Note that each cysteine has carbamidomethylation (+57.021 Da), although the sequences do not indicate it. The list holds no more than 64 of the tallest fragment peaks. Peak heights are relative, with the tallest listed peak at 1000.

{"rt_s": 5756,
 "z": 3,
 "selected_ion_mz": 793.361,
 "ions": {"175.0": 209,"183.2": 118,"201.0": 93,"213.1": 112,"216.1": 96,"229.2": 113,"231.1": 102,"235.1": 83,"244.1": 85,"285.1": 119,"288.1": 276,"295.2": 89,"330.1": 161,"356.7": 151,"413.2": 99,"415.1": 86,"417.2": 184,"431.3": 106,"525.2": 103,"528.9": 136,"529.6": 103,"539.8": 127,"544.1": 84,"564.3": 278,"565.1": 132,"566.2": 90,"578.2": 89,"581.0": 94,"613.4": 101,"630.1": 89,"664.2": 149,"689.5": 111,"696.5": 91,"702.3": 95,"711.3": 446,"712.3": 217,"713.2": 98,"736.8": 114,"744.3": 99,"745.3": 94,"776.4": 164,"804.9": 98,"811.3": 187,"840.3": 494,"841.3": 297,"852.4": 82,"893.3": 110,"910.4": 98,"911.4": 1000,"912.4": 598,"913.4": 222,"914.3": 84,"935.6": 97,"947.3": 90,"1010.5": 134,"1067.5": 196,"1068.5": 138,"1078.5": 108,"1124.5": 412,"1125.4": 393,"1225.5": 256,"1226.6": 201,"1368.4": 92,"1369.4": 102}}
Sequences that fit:
* GGNTTEAMEDFTGGVAEFFEIR [99%]
PTMs: none | Molecular formula: C103H152N26O37S | Calculated mass: 2377.0532 Da | Explained intensity: 59% | Bond coverage: 15 of 21 | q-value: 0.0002 | Protein: Calpain-3 (CAPN3, P20807) | Residues: 221-242
Peak identities:
y1+ 175.0
y2+ 288.1
y3+ 417.2
y4+ 564.3
y5+ 711.3
y6+ 840.3
y7+ 911.4
y8+ 1010.5
y9+ 1067.5
y10+ 1124.5
y11+ 1225.5
y11++ 613.4
y16++ 910.4
b3+ 229.2
b4+ 330.1
b5+ 431.3
b14+ 1368.4
b5-H2O+ 413.2
a3+ 201.0
y13++ or b8-H2O+ 744.3
y4+ isotope 565.1
y5+ isotope 712.3
y6+ isotope 841.3
y7+ isotope 912.4
y9+ isotope 1068.5
y11+ isotope 1226.6

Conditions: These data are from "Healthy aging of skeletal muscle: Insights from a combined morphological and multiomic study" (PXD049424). The origin of the sample is Homo sapiens. Cryosections lysed in SDS buffer with sonication, reduced (TCEP), alkylated (IAA), S-Trap trypsin digestion; nano-LC C18 120 min gradient, DIA acquisition on Orbitrap with iRT standards; MaxQuant library-based LFQ. Recorded for this sample: material: skeletal muscle biopsy; clinical group: healthy (no neuromuscular disorder); extract: whole tissue protein lysate, tryptic digest. Digested with trypsin. Recorded with HCD fragmentation (instrument: Orbitrap Fusion Lumos). The fragment scans are low resolution (about ±0.5 m/z).